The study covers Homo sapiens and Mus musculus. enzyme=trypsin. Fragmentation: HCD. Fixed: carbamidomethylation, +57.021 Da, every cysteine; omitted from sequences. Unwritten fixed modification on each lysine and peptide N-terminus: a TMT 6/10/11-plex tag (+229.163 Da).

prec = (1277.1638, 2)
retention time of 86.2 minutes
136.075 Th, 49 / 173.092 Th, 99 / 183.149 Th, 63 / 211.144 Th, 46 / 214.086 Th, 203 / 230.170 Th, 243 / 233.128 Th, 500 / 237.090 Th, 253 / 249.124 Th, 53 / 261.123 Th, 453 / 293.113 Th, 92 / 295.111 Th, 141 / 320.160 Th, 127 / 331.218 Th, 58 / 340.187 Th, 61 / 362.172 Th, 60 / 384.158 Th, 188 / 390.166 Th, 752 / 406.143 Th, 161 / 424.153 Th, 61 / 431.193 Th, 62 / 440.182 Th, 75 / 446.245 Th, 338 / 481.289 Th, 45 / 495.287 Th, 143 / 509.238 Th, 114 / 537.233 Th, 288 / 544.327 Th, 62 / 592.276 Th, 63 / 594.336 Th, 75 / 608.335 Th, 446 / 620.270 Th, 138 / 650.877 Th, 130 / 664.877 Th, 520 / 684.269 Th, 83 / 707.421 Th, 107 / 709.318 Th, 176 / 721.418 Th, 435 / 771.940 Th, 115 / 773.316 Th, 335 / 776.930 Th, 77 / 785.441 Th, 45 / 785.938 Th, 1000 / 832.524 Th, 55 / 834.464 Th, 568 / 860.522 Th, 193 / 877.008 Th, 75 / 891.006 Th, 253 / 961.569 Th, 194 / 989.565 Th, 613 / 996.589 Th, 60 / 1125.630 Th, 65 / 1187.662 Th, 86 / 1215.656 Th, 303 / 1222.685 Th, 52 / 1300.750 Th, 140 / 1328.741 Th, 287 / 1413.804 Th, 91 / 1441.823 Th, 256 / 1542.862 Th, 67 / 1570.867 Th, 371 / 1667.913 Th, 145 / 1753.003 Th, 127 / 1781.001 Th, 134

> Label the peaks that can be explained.
237.090 y2
384.158 y3
773.316 y6
331.218 b1
446.245 b2
860.522 b4
989.565 b5
1215.656 b7
1328.741 b8
1441.823 b9
721.418 b9^2
1570.867 b10
785.938 b10^2
1667.913 b11
834.464 b11^2
1781.001 b12
891.006 b12^2
173.092 y2-CH4SO
320.160 y3-CH4SO
709.318 y6-CH4SO
776.930 b10-H2O^2
832.524 a4
961.569 a5
1187.662 a7
1300.750 a8
1753.003 a12
183.149 internal-PI-CO
211.144 internal-PI
233.128 internal-PY-CO
261.123 internal-PY
293.113 internal-YE
295.111 internal-FM[Oxidation]
340.187 internal-PEL
390.166 internal-PYE
406.143 internal-EFM[Oxidation]-H2O
424.153 internal-EFM[Oxidation]
440.182 internal-YEF
537.233 internal-PYEF
544.327 internal-GKE
684.269 internal-PYEFM[Oxidation]
136.075 imm(Y)
230.170 intact tag

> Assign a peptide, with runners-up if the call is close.
TN[Deamidated]GKEPELLEPIPYEFM[Oxidation]A
Match probability: 99%

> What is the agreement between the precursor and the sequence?
The mass error is +0.2 ppm, as the calculated m/z is 1277.1636.